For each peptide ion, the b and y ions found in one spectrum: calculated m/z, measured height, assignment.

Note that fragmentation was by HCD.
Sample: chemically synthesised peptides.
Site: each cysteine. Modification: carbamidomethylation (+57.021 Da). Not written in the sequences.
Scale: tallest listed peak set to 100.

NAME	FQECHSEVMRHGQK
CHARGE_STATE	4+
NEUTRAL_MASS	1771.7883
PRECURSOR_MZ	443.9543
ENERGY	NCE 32
	1071.54, 13 "y9"
	984.50, 7 "y8"
	855.46, 11 "y7"
	756.39, 18 "y6"
	749.82, 9 "b12(2+)"
	749.34, 9 "y12(2+)"
	684.82, 29 "y11(2+)"
	625.35, 9 "y5"
	604.80, 69 "y10(2+)"
	542.58, 4 "y13(3+)"
	536.27, 100 "y9(2+)"
	499.89, 11 "y12(3+)"
	492.76, 16 "y8(2+)"
	469.25, 16 "y4"
	456.88, 36 "y11(3+)"
	428.23, 27 "y7(2+)"
	405.18, 4 "b3"
	403.54, 24 "y10(3+)"
	378.70, 9 "y6(2+)"
	332.19, 18 "y3"
	276.13, 27 "b2"
	275.17, 4 "y2"
	235.13, 2 "y4(2+)"
	147.11, 51 "y1"

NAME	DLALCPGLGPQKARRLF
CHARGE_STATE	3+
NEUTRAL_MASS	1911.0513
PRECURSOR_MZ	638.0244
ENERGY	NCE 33
	842.48, 25 "y15(2+)"
	806.96, 24 "y14(2+)"
	750.42, 52 "y13(2+)"
	670.40, 100 "y12(2+)"
	621.88, 7 "y11(2+)"
	593.36, 2 "y10(2+)"
	536.82, 4 "y9(2+)"
	413.24, 4 "b4"
	300.16, 32 "b3"
	229.12, 30 "b2"
	166.09, 4 "y1"

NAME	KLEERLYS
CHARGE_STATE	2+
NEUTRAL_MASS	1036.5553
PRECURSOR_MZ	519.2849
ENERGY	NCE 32
	932.52, 2 "b7"
	909.47, 100 "y7"
	796.38, 91 "y6"
	769.46, 2 "b6"
	667.34, 24 "y5"
	656.37, 2 "b5"
	538.30, 6 "y4"
	500.27, 1 "b4"
	466.76, 8 "b7(2+)"
	385.23, 2 "b6(2+)"
	371.23, 6 "b3"
	328.69, 3 "b5(2+)"
	269.11, 4 "y2"
	242.19, 4 "b2"
	106.05, 2 "y1"

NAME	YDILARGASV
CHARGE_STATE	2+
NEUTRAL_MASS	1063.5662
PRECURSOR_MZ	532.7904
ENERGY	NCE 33
	947.49, 7 "b9"
	901.51, 47 "y9"
	860.46, 7 "b8"
	789.43, 2 "b7"
	786.48, 66 "y8"
	732.40, 2 "b6"
	673.40, 100 "y7"
	560.32, 68 "y6"
	489.28, 8 "y5"
	392.18, 12 "b3"
	279.10, 53 "b2"
	205.12, 12 "y2"
	118.09, 8 "y1"

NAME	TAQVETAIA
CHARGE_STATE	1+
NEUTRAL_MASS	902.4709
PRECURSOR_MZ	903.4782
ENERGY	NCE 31
	701.35, 30 "b7"
	630.31, 21 "b6"
	529.26, 30 "b5"
	400.22, 34 "b4"
	301.15, 100 "b3"
	173.09, 23 "b2"

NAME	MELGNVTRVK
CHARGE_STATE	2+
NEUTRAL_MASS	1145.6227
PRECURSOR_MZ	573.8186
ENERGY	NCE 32
	1015.59, 17 "y9"
	1000.52, 3 "b9"
	901.46, 4 "b8"
	886.55, 83 "y8"
	773.46, 93 "y7"
	716.44, 23 "y6"
	644.31, 2 "b6"
	602.40, 17 "y5"
	545.24, 2 "b5"
	508.30, 15 "y9(2+)"
	503.33, 29 "y4"
	451.23, 4 "b8(2+)"
	443.78, 50 "y8(2+)"
	431.20, 2 "b4"
	402.28, 7 "y3"
	387.24, 9 "y7(2+)"
	374.17, 10 "b3"
	358.72, 5 "y6(2+)"
	261.09, 100 "b2"
	246.18, 3 "y2"
	147.11, 8 "y1"

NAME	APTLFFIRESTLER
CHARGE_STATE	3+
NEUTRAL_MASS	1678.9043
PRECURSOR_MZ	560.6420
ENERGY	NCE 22
	804.94, 13 "y13(2+)"
	756.41, 100 "y12(2+)"
	734.37, 1 "y6"
	705.89, 38 "y11(2+)"
	649.35, 85 "y10(2+)"
	575.81, 24 "y9(2+)"
	530.30, 4 "b5"
	502.28, 7 "y8(2+)"
	473.78, 1 "b8(2+)"
	445.74, 4 "y7(2+)"
	383.23, 7 "b4"
	270.14, 8 "b3"
	175.12, 1 "y1"
	169.10, 17 "b2"

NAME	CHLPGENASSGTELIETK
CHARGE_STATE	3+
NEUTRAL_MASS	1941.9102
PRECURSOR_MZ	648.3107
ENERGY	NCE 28
	1135.58, 7 "y11"
	1064.55, 78 "y10"
	977.51, 100 "y9"
	966.41, 14 "b9"
	890.48, 86 "y8"
	879.38, 48 "b8"
	833.46, 28 "y7"
	808.34, 82 "b7"
	766.88, 3 "y15(2+)"
	732.41, 31 "y6"
	727.32, 10 "b14(2+)"
	694.30, 49 "b6"
	670.78, 7 "b13(2+)"
	603.37, 34 "y5"
	565.26, 16 "b5"
	532.78, 8 "y10(2+)"
	490.29, 29 "y4"
	483.71, 18 "b9(2+)"
	440.19, 89 "b8(2+)"
	417.23, 4 "y7(2+)"
	411.18, 77 "b3"
	404.67, 89 "b7(2+)"
	377.20, 39 "y3"
	347.65, 14 "b6(2+)"
	298.10, 46 "b2"
	248.16, 39 "y2"
	147.11, 12 "y1"

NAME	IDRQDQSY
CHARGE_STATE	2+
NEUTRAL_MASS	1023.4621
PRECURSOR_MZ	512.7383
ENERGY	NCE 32
	911.39, 27 "y7"
	843.40, 45 "b7"
	796.36, 13 "y6"
	756.36, 79 "b6"
	628.30, 100 "b5"
	513.28, 9 "b4"
	422.20, 7 "b7(2+)"
	385.22, 13 "b3"
	378.69, 5 "b6(2+)"
	314.66, 10 "b5(2+)"
	269.11, 53 "y2"
	229.12, 4 "b2"
	182.08, 92 "y1"

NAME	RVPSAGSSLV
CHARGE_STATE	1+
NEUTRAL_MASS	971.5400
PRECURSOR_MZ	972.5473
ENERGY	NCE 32
	855.47, 51 "b9"
	816.45, 20 "y9"
	742.38, 30 "b8"
	717.38, 100 "y8"
	655.35, 16 "b7"
	568.32, 10 "b6"
	533.29, 9 "y6"
	511.30, 13 "b5"
	440.26, 14 "b4"
	256.18, 68 "b2"

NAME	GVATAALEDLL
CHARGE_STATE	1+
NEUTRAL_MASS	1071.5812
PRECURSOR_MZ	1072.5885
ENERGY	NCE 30
	828.41, 39 "b9"
	713.38, 18 "b8"
	584.34, 55 "b7"
	489.26, 10 "y4"
	471.26, 100 "b6"
	400.22, 36 "b5"
	329.18, 23 "b4"
	245.19, 9 "y2"
	228.13, 23 "b3"
	157.10, 9 "b2"